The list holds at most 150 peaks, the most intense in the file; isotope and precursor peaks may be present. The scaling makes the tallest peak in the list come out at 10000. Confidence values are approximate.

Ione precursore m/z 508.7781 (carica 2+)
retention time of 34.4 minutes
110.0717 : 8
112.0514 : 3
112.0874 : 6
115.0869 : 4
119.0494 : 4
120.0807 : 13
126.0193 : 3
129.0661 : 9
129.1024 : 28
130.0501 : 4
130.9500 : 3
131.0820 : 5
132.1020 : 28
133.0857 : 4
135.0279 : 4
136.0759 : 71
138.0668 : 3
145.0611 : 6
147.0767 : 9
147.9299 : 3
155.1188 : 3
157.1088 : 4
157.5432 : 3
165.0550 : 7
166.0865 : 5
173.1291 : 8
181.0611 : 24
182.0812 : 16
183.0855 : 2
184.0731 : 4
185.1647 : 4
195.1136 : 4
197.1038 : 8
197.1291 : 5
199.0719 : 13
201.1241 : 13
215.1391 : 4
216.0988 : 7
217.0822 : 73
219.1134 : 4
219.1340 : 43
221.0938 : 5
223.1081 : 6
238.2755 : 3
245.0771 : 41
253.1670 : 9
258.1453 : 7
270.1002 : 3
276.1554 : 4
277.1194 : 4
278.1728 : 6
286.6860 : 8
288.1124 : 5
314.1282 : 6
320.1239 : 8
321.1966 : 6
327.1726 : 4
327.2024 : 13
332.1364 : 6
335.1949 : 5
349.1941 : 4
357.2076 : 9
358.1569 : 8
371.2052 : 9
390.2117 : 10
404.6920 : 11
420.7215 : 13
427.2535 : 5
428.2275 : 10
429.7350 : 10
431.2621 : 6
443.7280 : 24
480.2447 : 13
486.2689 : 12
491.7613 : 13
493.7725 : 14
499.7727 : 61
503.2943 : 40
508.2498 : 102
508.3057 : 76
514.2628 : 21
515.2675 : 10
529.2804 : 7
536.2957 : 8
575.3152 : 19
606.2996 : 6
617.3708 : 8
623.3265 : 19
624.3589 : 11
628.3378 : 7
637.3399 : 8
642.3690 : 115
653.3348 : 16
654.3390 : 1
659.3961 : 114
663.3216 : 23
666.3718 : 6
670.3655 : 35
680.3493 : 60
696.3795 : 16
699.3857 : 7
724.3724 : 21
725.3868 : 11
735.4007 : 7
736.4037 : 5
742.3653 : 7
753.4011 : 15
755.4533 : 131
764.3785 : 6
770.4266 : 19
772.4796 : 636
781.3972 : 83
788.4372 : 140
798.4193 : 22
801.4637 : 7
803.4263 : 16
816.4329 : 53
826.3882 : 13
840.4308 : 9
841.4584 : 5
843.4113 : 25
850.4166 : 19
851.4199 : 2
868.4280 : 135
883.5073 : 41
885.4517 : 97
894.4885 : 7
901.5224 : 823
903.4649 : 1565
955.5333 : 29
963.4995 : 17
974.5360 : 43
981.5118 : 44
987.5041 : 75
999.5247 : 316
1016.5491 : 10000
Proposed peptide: DELRRAGSL
Probability: 90%
Molecular formula: C41H73N15O15
Error: +0.6 ppm
Share of listed intensity explained: 79%
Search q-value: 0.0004
From protein: Protein Hook homolog 2 (HOOK2, Q96ED9)
Residues: 350-358
Precursor neutral mass: 1015.542 Da
Fragment matches: 112.0874 is imm. R-NH3 | 132.1020 is y1 | 201.1241 is y2-H2O | 217.0822 is a2 | 219.1340 is y2 | 245.0771 is b2 | 258.1453 is y3-H2O | 276.1554 is y3 | 321.1966 is y6-H2O^2+ | 327.1726 is b5-NH3^2+ | 358.1569 is b3 | 371.2052 is b6^2+ | 486.2689 is y5-NH3 | 499.7727 is precursor-H2O^2+ | 503.2943 is y5 | 514.2628 is b4 | 515.2675 is b4 isotope | 642.3690 is y6-NH3 | 653.3348 is b5-NH3 | 654.3390 is b5-NH3 isotope | 659.3961 is y6 | 670.3655 is b5 | 724.3724 is b6-NH3 | 755.4533 is y7-NH3 | 770.4266 is a7 | 772.4796 is y7 | 781.3972 is b7-NH3 | 798.4193 is b7 | 868.4280 is b8-NH3 | 883.5073 is y8-H2O | 885.4517 is b8 | 901.5224 is y8 | 1016.5491 is precursor

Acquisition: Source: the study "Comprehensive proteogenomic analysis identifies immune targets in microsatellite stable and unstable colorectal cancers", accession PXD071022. organism=Homo sapiens. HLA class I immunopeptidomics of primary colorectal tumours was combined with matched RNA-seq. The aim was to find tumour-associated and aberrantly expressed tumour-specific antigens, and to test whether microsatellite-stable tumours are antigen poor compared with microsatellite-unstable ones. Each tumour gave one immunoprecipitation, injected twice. Experimental condition: material: primary tumor tissue (colon); clinical group: colorectal adenocarcinoma; extract: HLA class I peptides (W6/32 immunoprecipitation). The analysis was done without digesting the sample with a protease. The data come from Orbitrap Ascend.